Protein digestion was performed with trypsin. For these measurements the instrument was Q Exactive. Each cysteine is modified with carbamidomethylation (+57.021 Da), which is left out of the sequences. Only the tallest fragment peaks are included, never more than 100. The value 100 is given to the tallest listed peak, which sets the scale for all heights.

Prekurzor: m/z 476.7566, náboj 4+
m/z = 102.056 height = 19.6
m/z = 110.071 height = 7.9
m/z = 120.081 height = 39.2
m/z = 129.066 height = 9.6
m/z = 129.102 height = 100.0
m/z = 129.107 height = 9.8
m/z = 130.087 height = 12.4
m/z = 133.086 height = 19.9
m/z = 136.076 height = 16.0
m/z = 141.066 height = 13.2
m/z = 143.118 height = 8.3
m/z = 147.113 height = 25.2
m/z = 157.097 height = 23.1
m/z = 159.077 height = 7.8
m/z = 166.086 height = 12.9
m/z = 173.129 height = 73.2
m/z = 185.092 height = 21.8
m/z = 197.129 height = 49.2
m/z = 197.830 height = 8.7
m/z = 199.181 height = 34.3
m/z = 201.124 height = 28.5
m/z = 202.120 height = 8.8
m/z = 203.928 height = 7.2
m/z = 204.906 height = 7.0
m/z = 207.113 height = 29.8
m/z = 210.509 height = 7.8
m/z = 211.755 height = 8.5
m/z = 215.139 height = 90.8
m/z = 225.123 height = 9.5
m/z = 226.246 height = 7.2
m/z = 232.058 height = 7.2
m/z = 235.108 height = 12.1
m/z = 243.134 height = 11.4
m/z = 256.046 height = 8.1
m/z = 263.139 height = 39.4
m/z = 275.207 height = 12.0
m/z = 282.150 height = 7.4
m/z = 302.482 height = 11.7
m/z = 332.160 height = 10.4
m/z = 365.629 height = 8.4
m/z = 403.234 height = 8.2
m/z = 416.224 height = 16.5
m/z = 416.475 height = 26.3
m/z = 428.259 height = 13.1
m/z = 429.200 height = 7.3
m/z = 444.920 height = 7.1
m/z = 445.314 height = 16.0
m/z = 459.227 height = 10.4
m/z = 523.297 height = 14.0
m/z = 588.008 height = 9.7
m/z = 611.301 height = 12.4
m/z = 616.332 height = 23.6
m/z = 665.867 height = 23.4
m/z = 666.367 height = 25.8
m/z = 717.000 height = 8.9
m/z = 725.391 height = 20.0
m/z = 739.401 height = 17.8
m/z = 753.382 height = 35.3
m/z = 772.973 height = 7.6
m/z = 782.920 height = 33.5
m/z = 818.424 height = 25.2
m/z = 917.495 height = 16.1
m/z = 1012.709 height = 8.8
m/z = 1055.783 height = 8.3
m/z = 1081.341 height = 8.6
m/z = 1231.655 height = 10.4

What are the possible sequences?
ELPSFVGEKVDEEGLKK
Estimated probability: 0.99
Also possible: none

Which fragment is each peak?
147.113,y1
275.207,y2
445.314,y4
818.424,y7
917.495,y8
523.297,y9++
1231.655,y11
616.332,y11++
665.867,y12++
739.401,y13++
782.920,y14++
416.224,y15++++
243.134,b2
129.102,y1-H2O
130.087,y1-NH3
225.123,b2-H2O
102.056,a1
215.139,a2
332.160,int PSF
429.200,int EEGL
120.081,F immonium
416.475,y15++++ 13C
666.367,y12++ 13C